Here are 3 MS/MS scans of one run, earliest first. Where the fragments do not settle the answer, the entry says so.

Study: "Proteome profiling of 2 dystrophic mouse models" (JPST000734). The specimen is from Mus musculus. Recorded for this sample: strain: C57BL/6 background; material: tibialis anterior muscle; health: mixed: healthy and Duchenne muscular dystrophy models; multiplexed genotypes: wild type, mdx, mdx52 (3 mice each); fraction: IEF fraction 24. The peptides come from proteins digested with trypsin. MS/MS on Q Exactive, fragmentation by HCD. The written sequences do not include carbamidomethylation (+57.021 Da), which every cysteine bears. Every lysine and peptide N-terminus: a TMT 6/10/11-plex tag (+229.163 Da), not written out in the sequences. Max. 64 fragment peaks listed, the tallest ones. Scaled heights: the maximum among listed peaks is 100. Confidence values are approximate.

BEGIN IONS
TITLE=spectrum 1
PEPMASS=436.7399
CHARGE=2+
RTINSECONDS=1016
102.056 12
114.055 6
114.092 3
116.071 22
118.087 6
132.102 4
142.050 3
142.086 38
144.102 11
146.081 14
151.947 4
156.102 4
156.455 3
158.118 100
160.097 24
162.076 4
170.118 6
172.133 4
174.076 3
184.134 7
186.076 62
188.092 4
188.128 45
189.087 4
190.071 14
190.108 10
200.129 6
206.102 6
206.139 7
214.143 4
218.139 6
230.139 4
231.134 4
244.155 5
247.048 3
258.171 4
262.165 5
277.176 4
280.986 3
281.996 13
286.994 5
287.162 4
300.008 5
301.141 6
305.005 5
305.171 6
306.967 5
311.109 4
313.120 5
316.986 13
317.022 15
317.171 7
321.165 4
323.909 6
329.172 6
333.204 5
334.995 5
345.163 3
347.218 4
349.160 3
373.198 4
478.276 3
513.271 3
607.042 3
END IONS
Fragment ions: nothing assigned
Best match: unidentified

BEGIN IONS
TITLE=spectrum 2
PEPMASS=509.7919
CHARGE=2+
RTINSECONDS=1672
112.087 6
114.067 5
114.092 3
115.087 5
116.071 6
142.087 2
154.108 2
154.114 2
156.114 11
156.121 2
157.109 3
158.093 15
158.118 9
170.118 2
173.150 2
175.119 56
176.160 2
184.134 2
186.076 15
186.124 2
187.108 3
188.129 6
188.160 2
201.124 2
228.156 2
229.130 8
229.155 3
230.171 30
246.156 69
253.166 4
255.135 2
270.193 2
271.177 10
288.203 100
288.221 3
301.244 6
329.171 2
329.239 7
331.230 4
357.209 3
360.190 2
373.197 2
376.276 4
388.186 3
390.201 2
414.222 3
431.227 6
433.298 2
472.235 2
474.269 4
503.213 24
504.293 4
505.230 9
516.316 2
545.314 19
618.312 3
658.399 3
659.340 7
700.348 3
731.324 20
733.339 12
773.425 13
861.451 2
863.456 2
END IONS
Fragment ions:
| m/z | ion |
|---|---|
| 175.119 | y1 +R |
| 246.156 | y2 +A |
| 474.269 | y4 +LD |
| 329.239 | b1 +V |
| 545.314 | b3 +TD |
| 658.399 | b4 +L |
| 773.425 | b5 +D |
| 157.109 | y1-H2O |
| 158.093 | y1-NH3 |
| 229.130 | y2-NH3 |
| 301.244 | a1 |
| 112.087 | Imm-R-NH3 |
| 230.171 | tag ion |
Best match: VTDLDAR
Confidence: likely

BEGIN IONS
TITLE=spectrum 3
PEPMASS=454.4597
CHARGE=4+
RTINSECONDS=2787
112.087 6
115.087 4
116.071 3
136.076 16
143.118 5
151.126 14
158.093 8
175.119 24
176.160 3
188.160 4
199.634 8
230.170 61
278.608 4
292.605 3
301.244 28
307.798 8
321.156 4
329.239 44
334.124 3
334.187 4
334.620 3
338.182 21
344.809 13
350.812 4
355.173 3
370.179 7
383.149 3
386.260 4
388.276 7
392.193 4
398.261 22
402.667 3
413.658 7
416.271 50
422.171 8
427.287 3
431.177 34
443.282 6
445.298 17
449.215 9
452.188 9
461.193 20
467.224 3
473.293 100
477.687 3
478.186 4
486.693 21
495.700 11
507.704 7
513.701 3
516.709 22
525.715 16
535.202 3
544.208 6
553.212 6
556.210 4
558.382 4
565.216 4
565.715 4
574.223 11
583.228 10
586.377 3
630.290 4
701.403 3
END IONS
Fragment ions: nothing assigned
Best match: unassigned